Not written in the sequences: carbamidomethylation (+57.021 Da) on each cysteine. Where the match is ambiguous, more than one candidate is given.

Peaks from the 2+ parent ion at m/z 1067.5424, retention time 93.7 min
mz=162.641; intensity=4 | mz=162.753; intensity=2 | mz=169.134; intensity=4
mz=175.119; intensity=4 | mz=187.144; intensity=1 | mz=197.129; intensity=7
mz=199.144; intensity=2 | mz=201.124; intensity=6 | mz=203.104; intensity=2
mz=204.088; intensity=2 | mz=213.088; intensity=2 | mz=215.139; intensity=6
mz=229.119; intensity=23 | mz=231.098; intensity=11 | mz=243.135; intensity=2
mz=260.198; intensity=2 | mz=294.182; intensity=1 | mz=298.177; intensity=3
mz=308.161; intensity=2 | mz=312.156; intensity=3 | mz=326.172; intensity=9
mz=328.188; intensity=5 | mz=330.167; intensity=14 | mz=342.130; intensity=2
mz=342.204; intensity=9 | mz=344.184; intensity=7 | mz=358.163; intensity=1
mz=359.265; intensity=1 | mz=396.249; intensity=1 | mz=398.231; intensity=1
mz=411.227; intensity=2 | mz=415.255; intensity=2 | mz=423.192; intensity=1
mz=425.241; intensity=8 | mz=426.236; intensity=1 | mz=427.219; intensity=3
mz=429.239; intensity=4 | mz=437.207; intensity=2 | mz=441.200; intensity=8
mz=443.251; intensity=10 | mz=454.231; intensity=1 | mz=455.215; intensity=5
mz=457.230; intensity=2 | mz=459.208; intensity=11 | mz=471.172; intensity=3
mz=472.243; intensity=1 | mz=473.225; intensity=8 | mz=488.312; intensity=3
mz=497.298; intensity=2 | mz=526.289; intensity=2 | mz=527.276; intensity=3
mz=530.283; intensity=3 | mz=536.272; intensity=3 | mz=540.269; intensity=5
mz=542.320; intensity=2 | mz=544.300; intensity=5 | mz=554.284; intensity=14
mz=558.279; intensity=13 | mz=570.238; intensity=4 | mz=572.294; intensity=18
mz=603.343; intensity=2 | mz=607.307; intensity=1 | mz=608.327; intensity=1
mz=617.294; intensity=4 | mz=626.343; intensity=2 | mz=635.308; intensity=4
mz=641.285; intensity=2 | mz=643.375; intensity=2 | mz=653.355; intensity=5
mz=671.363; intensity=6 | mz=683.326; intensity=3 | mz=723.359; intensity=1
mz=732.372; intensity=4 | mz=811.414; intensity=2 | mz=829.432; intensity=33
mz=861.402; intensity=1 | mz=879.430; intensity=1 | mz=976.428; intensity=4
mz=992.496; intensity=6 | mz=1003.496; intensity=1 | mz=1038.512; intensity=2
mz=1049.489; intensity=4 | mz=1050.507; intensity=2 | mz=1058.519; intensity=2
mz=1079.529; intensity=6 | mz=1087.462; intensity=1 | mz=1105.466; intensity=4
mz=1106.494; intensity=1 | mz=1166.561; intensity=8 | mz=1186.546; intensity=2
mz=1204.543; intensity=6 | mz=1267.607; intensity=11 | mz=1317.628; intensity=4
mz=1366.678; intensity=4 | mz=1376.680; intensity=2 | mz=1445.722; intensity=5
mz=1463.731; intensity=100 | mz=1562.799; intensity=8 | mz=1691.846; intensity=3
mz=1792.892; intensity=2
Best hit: VEITEVPVTSSYPEDEVLK
Confidence: firm
Molecular formula: C95H152N20O35
Share of listed intensity explained: 73%
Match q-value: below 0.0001
Matched peaks: 169.134 (int. VP-CO), 187.144 (int. IT-CO), 197.129 (int. VP), 201.124 (a2), 203.104 (int. TE-CO), 213.088 (int. TE-H2O), 215.139 (int. IT), 229.119 (b2), 231.098 (int. TE), 243.135 (int. EI), 260.198 (y2), 298.177 (int. PVT), 308.161 (int. EVP-H2O), 312.156 (int. TEV-H2O), 326.172 (int. EVP), 330.167 (int. TEV), 342.130 (int. PED), 342.204 (b3), 344.184 (int. EIT), 359.265 (y3), 415.255 (a4), 425.241 (b4-H2O), 427.219 (int. TEVP), 443.251 (b4), 457.230 (int. DEVL), 471.172 (int. PEDE), 472.243 (int. PVTSS), 473.225 (int. EITE), 488.312 (y4), 540.269 (y9 2+), 544.300 (a5), 554.284 (b5-H2O), 572.294 (b5), 635.308 (int. PVTSSY), 653.355 (b6-H2O), 671.363 (b6), 683.326 (int. PEDEVL), 723.359 (y13-H2O 2+), 811.414 (y7-H2O), 829.432 (y7), 992.496 (y8), 1079.529 (y9), 1166.561 (y10), 1267.607 (y11), 1366.678 (y12), 1445.722 (y13-H2O), 1463.731 (y13), 1562.799 (y14), 1691.846 (y15), 1792.892 (y16)

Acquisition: The sample was sourced from Bombyx mori. Conditions of this sample: material: whole animal; time: pupa, day 3 post-pupation; stage: pupa. The digest was prepared with trypsin. Fragmentation: HCD; instrument: Orbitrap Exploris 480.